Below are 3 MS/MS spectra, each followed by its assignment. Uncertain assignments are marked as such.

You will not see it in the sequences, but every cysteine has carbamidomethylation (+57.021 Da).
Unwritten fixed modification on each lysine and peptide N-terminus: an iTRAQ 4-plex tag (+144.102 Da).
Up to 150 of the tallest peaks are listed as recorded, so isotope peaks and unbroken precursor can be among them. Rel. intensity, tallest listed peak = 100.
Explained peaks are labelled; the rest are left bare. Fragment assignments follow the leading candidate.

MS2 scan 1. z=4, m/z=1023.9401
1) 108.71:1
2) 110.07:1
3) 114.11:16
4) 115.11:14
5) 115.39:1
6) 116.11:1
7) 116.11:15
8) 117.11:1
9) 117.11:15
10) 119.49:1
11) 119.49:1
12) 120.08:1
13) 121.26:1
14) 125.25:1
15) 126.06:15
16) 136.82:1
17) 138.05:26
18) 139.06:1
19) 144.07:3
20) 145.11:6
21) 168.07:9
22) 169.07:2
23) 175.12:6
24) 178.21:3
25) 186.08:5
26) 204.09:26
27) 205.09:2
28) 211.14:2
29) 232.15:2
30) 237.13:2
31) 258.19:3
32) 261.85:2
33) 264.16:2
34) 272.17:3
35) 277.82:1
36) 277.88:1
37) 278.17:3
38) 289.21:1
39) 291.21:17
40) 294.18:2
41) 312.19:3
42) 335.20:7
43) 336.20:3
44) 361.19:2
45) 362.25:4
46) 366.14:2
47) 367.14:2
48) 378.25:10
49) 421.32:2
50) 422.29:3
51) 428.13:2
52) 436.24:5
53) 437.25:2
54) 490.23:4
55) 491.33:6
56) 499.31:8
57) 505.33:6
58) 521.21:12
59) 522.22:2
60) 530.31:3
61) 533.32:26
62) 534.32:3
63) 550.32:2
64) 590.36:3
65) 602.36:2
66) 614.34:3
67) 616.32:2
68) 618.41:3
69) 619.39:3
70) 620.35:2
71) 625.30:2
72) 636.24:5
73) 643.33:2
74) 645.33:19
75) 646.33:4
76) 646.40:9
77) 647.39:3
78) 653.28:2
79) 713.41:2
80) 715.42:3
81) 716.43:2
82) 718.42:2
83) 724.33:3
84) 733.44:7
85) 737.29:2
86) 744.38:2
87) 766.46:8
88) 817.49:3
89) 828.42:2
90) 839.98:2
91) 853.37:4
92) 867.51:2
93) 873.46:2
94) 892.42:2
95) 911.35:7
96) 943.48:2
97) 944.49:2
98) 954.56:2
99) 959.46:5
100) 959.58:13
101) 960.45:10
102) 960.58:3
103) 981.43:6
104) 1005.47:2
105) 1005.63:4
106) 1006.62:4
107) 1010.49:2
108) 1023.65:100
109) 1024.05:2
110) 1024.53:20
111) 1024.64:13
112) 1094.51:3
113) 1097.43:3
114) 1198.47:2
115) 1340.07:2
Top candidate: no confident match

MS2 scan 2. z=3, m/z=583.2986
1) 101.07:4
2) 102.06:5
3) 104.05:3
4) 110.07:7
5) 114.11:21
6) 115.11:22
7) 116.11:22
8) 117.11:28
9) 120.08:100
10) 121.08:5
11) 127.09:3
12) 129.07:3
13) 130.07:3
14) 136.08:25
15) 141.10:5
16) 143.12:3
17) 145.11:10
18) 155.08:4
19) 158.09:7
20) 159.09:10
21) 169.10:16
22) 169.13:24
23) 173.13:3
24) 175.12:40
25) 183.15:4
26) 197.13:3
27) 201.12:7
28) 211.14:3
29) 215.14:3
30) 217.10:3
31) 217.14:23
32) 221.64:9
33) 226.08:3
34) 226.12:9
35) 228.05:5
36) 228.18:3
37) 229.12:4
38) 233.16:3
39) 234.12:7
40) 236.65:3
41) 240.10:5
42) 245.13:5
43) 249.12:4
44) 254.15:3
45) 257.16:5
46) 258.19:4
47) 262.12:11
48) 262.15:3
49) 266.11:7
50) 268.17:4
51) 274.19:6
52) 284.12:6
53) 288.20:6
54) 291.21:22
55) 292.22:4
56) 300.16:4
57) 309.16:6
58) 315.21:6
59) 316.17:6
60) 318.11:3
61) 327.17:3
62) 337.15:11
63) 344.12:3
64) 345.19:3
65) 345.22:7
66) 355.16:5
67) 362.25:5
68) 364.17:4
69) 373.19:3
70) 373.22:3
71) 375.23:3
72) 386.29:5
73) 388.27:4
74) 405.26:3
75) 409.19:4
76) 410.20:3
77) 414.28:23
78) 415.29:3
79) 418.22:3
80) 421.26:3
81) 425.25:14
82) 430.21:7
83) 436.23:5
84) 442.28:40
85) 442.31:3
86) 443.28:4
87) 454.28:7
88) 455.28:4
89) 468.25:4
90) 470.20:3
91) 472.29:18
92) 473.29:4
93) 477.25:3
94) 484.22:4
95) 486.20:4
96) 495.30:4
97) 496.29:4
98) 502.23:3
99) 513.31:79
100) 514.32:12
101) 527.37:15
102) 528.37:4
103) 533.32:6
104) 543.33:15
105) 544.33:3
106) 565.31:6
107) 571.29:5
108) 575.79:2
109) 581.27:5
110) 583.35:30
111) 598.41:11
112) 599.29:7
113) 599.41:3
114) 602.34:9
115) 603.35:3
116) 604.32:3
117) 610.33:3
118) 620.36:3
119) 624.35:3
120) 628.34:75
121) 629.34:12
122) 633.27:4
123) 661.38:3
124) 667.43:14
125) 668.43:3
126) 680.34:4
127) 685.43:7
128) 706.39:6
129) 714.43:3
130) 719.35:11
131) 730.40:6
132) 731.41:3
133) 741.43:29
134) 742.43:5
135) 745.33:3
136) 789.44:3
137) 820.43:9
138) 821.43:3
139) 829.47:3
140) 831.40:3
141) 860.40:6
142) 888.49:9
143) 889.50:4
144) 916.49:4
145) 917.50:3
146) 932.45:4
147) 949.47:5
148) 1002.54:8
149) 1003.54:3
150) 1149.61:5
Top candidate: none found

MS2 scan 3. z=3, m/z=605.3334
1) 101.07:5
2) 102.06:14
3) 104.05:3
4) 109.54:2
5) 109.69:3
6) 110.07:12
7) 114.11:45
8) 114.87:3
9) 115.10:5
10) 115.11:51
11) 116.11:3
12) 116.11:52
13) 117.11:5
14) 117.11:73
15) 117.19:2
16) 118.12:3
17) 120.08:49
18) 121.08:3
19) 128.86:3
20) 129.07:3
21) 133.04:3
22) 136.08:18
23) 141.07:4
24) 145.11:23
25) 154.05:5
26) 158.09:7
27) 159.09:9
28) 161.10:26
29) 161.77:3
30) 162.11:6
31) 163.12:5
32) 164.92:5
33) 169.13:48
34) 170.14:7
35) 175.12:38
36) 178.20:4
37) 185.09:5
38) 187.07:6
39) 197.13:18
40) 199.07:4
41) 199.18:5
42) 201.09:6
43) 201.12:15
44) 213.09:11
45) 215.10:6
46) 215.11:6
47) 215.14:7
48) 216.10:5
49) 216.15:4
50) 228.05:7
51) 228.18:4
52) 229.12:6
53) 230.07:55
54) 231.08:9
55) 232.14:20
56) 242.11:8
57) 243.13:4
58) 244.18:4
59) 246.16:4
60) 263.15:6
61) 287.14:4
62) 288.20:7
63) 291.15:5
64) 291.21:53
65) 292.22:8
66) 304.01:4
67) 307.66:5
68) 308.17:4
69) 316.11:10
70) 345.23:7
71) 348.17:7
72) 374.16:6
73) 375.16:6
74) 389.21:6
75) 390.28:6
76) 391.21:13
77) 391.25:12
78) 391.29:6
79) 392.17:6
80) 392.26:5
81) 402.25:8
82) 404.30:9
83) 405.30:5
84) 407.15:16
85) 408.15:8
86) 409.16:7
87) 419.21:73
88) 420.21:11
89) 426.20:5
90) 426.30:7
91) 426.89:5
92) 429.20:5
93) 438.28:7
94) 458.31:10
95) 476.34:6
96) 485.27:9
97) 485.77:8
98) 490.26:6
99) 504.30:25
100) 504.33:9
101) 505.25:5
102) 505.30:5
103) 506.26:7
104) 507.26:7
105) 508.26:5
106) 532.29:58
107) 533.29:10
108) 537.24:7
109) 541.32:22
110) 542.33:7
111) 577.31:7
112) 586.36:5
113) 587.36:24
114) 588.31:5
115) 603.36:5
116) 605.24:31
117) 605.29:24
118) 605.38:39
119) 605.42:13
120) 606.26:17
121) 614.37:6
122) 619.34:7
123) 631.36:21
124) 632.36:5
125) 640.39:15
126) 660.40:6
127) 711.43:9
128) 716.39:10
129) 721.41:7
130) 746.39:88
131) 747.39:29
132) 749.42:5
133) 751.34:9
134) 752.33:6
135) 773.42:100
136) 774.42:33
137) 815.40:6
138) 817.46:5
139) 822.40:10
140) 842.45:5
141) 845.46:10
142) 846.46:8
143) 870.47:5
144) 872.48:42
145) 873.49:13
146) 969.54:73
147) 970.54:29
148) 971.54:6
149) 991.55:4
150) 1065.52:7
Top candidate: none found

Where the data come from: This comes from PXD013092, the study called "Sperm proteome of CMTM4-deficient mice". Source species: Mus musculus. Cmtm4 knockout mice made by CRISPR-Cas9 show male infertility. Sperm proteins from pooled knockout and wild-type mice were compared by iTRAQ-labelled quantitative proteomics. The sample: material: sperm; itraq mix: Cmtm4 knockout and wild type. Proteins were cut into peptides with trypsin. Mass spectrometer used: Q Exactive.